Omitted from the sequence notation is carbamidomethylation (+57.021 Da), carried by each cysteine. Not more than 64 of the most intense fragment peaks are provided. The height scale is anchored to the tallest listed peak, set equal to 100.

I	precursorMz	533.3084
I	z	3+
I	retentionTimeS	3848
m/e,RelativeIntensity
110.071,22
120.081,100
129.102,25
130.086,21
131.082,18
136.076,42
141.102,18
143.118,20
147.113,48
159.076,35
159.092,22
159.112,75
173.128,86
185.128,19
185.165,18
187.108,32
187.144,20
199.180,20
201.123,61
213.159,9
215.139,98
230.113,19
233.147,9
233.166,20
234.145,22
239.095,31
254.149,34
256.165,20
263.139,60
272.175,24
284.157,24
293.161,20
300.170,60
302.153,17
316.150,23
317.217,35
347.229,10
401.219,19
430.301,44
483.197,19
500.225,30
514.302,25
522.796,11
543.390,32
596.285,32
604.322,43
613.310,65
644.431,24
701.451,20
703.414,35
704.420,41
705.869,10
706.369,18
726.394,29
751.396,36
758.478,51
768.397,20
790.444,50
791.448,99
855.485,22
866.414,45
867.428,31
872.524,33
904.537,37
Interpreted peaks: 159.112 -> y3^2 | 613.310 -> b5 | 758.478 -> y8 | 147.113 -> y1 | 430.301 -> y4 | 136.076 -> immonium Y | 317.217 -> y3 | 872.524 -> y9 | 543.390 -> y5 | 596.285 -> b5-17 | 500.225 -> b4 | 726.394 -> b6 | 129.102 -> y1-18 | 644.431 -> y6 | 855.485 -> y9-17 | 110.071 -> immonium H | 130.086 -> y1-17 | 701.451 -> y7 | 483.197 -> b4-17
Proposed sequence: QAHYILNGGTLLGLK
Chance of being right: 99%
Modified residues: none
Elemental formula: C73H120N20O20
Calculated monoisotopic mass: 1596.8988 Da
Error: +2.9 ppm
Cleavages seen: 10 of 14
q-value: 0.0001
Observed mass: 1596.903 Da
Stretches of unproven order: Q1-Y4, G13-L14

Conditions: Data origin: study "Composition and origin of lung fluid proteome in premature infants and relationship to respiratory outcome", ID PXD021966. Sample: Homo sapiens. Digestion: trypsin. Acquired on Q Exactive with HCD.